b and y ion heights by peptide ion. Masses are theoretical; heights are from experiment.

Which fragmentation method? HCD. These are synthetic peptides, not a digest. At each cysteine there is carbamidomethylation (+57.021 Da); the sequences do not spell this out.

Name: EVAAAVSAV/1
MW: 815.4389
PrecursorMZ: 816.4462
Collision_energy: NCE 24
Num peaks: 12
229.12 10 b2
276.16 40 y3
300.16 70 b3
371.19 160 b4
375.22 60 y4
442.23 849 b5
446.26 90 y5
517.30 70 y6
541.30 999 b6
588.34 60 y7
628.33 400 b7
699.37 400 b8

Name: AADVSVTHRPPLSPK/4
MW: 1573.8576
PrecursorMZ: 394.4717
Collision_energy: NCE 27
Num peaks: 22
143.08 120 b2
147.11 30 y1
244.17 120 y2
258.11 20 b3
319.70 10 y6++
331.20 30 y3
344.87 20 y9+++
397.75 20 y7++
406.90 60 y11+++
439.93 90 y12+++
466.28 110 y8++
478.27 90 y13+++
501.95 80 y14+++
516.80 280 y9++
566.34 160 y10++
609.85 999 y11++
638.39 100 y6
659.39 160 y12++
716.90 80 y13++
794.49 20 y7
931.55 20 y8
1032.59 20 y9

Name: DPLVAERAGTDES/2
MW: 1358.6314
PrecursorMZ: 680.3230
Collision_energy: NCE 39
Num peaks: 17
106.05 70 y1
213.09 919 b2
235.09 20 y2
326.17 989 b3
425.24 130 b4
496.28 30 b5
579.23 20 y6
735.33 180 y7
781.42 30 b7
852.46 10 b8
864.37 200 y8
909.48 10 b9
935.41 999 y9
1010.53 60 b10
1034.47 599 y10
1125.55 30 b11
1147.56 170 y11

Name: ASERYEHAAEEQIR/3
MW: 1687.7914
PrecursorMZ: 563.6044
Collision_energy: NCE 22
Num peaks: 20
175.12 60 y1
288.20 20 y2
408.71 60 y7++
416.26 60 y3
437.20 999 b7++
472.71 939 b8++
477.24 180 y8++
508.23 480 b9++
545.30 160 y4
572.75 280 b10++
623.30 20 y10++
674.35 390 y5
701.31 100 b12++
736.33 150 b6
745.38 709 y6
757.85 70 b13++
765.87 20 y12++
809.38 50 y13++
816.42 420 y7
873.38 110 b7

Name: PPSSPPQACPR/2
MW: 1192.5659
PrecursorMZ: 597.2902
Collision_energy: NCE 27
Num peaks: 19
195.11 70 b2
272.17 40 y2
282.14 90 b3
364.68 30 y6++
369.18 290 b4
413.21 470 y7++
432.20 20 y3
456.72 100 y8++
500.24 20 y9++
503.24 30 y4
548.76 999 y10++
631.30 20 y5
728.35 180 y6
762.38 20 b8
825.40 539 y7
912.44 200 y8
922.41 40 b9
999.47 280 y9
1096.52 240 y10

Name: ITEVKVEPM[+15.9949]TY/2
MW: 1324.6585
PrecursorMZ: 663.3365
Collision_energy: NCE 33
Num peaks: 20
182.08 500 y1
215.14 699 b2
283.13 779 y2
344.18 330 b3
430.16 100 y3
443.25 280 b4
448.76 140 b8++
522.28 50 b9++
527.22 999 y4
571.34 100 b5
656.26 60 y5
670.41 310 b6
799.46 799 b7
883.42 230 y7
896.51 60 b8
982.49 250 y8
1043.54 250 b9
1111.53 400 y9
1144.59 40 b10
1212.58 230 y10

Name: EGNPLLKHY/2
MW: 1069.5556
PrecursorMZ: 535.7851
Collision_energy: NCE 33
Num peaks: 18
182.08 250 y1
187.07 220 b2
301.11 230 b3
319.14 999 y2
385.73 789 y6++
398.17 30 b4
442.75 130 y7++
445.25 150 b8++
447.24 320 y3
471.26 100 y8++
511.25 40 b5
560.32 410 y4
624.34 40 b6
673.40 220 y5
770.46 969 y6
884.50 30 y7
889.49 20 b8
941.52 30 y8

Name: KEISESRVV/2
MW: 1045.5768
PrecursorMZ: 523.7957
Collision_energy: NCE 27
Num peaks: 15
118.09 10 y1
217.15 21 y2
258.14 124 b2
371.23 196 b3
373.26 21 y3
415.72 82 b7++
458.26 31 b4
460.29 196 y4
465.26 175 b8++
587.30 72 b5
589.33 124 y5
676.36 618 y6
789.45 999 y7
830.44 10 b7
918.49 927 y8